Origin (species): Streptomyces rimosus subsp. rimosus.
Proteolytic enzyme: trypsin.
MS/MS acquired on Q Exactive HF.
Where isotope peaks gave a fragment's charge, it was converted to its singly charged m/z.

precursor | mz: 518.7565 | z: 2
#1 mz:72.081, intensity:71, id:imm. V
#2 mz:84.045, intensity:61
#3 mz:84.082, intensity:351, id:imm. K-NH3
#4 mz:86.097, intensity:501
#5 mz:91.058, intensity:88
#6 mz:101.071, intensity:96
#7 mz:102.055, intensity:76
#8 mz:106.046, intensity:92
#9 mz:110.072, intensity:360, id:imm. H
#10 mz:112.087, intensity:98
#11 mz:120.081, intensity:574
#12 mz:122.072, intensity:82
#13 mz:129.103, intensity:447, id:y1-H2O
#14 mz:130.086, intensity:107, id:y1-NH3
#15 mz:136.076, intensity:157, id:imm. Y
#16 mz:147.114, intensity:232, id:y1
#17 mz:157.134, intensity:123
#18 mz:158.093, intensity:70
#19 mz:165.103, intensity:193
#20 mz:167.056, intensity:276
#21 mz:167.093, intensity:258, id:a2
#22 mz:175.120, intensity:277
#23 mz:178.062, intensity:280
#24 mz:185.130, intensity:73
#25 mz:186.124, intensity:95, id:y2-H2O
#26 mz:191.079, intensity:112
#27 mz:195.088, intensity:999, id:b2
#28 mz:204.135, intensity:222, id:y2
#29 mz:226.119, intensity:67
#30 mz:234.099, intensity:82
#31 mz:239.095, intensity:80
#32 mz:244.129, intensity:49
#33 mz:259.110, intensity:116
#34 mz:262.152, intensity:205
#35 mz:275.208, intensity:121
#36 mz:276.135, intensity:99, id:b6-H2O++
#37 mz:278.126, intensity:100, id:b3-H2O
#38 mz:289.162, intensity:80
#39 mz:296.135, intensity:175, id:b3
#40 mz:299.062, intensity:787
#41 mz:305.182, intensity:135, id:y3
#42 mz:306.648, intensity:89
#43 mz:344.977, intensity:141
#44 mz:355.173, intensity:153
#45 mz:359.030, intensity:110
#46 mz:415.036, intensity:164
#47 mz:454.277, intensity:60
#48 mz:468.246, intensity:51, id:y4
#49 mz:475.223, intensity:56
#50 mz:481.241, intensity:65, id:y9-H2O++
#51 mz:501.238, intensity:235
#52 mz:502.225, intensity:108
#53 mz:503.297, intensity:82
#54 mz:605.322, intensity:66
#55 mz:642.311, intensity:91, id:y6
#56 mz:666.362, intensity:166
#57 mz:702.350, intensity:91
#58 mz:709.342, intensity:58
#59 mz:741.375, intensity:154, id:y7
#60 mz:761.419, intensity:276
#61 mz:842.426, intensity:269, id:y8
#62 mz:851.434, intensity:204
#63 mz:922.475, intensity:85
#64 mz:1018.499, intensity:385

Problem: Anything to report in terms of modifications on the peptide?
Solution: No, none.

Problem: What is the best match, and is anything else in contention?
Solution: GHTVSSYTGK
Match probability: 99%

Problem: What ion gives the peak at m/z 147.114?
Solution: The m/z 147.114 peak is y1, meaning the last residue (K), charge 1+.

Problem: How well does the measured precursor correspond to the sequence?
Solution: A theoretical m/z of 518.7565 puts the error at -0.1 ppm.

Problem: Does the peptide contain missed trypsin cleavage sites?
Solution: No missed sites.

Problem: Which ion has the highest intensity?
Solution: The ion b2 gives the peak at m/z 195.088; it corresponds to the first 2 residues (GH), charge 1+.